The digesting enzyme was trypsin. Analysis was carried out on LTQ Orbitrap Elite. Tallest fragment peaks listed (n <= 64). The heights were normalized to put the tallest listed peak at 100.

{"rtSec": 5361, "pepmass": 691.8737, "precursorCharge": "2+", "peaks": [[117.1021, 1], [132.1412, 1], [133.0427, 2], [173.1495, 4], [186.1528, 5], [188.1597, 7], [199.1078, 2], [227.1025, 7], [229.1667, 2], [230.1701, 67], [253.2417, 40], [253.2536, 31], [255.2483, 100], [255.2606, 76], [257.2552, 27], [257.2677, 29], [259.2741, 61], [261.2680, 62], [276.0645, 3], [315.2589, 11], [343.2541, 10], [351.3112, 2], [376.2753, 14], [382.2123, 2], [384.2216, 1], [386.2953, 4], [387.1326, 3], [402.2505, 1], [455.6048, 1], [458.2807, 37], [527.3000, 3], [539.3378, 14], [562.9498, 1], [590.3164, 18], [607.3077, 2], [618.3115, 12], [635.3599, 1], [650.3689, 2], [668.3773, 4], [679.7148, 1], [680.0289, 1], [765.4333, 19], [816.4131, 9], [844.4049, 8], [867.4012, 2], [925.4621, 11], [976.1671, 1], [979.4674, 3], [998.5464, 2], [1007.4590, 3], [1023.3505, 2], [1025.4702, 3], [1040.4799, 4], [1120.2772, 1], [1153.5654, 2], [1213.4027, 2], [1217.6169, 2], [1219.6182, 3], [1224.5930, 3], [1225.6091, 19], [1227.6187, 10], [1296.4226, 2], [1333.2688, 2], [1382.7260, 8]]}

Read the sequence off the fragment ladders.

The precursor ion (m/z 691.8737, charge 2+) has a neutral mass of 1381.733 Da.

From the C-terminus, the y series, with water plus one proton (19.018) as its origin:
y1 376.2753: +357.2575 = K(+229.16)
y2 539.3378: +163.0625 = Y
y3 668.3773: +129.0395 = E
y4 765.4333: +97.0560 = P
y5 925.4621: +160.0288 = C(+57.02)
y6 1040.4799: +115.0178 = D
End of the y ladder to MH+: 342.26 = L/I with the terminal +229.16

b series | from N-terminus | start H+ (1.007):
b1 343.2541: +342.2468 = L/I with the terminal +229.16
b2 458.2807: +115.0266 = D
b3 618.3115: +160.0308 = C(+57.02)
b5 844.4049: +226.0934 = tentatively E + P, order unknown
b6 1007.4590: +163.0541 = Y
Between the last b ion and the whole peptide (MH+ - H2O): 357.27 = K(+229.16)

Calculated mass 1381.732 Da; matched peptide [TMT6plex]-LDC[Carbamidomethyl]PEYK[TMT6plex]. The ladders do not distinguish L from I.

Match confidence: 0.99
Fragment ions:
133.0427,C(cam) immonium
230.1701,cleaved tag
315.2589,a1
343.2541,b1
376.2753,y1
387.1326,int. C[Carbamidomethyl]PE
458.2807,b2
539.3378,y2
590.3164,a3
618.3115,b3
650.3689,y3-H2O
668.3773,y3
765.4333,y4
816.4131,a5
844.4049,b5
925.4621,y5
979.4674,a6
1007.4590,b6
1040.4799,y6